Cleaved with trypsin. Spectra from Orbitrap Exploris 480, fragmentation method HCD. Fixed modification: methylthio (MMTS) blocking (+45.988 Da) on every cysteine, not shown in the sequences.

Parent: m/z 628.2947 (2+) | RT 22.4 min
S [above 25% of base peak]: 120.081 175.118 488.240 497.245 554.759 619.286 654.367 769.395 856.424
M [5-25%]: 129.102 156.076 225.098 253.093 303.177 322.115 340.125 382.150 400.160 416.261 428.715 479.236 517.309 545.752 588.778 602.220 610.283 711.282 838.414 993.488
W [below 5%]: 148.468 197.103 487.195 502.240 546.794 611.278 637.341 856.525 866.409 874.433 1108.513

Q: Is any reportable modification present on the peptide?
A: None to report.

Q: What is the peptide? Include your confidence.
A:
- FDHSDHTLQR - very high

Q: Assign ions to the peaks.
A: 175.118 y1, 303.177 y2, 416.261 y3, 517.309 y4, 654.367 y5, 769.395 y6, 856.424 y7, 428.715 y7++, 993.488 y8, 497.245 y8++, 1108.513 y9, 554.759 y9++, 400.160 b3, 487.195 b4, 602.220 b5, 637.341 y5-NH3, 838.414 y7-H2O, 488.240 y8-H2O++, 545.752 y9-H2O++, 382.150 b3-H2O, 619.286 prec-H2O++, 197.103 internal HS-CO, 225.098 internal HS, 253.093 internal DH, 322.115 internal DHS-H2O, 340.125 internal DHS, 120.081 imm F

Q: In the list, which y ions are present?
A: y1, y2, y3, y4, y5, y6, y7, y8 and y9.

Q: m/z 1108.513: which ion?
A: Assignment for m/z 1108.513: y9, i.e. the last 9 residues (DHSDHTLQR), charge 1+.

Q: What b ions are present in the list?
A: b3, b4 and b5.